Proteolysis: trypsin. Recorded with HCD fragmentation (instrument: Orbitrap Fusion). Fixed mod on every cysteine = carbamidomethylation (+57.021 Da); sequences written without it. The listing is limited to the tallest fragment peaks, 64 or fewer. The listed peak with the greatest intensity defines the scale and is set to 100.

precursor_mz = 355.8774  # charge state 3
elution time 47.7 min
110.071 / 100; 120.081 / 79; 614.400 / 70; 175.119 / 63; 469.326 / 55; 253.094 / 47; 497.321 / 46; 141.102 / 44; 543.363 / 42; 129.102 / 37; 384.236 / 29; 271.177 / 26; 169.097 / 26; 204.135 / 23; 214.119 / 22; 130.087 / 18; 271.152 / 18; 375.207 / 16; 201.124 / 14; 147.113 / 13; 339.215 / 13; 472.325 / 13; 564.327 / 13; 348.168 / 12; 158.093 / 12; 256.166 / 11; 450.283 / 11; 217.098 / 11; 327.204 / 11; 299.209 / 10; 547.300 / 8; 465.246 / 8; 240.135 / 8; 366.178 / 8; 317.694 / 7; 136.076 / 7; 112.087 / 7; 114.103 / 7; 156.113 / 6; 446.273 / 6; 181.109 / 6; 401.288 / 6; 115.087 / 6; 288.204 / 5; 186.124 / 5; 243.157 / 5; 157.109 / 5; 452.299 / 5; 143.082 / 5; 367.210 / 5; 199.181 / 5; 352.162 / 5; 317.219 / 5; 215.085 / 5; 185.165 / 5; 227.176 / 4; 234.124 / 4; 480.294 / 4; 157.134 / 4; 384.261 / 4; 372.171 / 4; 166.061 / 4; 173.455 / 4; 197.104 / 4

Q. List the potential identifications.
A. RGGLLHDIGK 99%

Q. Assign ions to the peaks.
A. 110.071 imm(H), 112.087 imm(R-NH3), 129.102 y1-H2O, 130.087 y1-NH3, 147.113 y1, 186.124 y2-H2O, 197.104 b2-NH3, 204.135 y2, 243.157 a3, 271.152 b3, 299.209 y3-H2O, 317.219 y3, 317.694 b6++, 366.178 int. LHD, 367.210 b4-NH3, 375.207 b7++, 384.236 b4, 469.326 a5, 480.294 b5-NH3, 497.321 b5

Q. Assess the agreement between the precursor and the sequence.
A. Expected m/z 355.8770; deviation +1.2 ppm.

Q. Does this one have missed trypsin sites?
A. n = 1; after R1.

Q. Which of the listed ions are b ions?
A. b3, b4, b5, b6 and b7.

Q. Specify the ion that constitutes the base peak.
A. The peak at m/z 110.071 is the ion imm(H), which here means the immonium ion of histidine.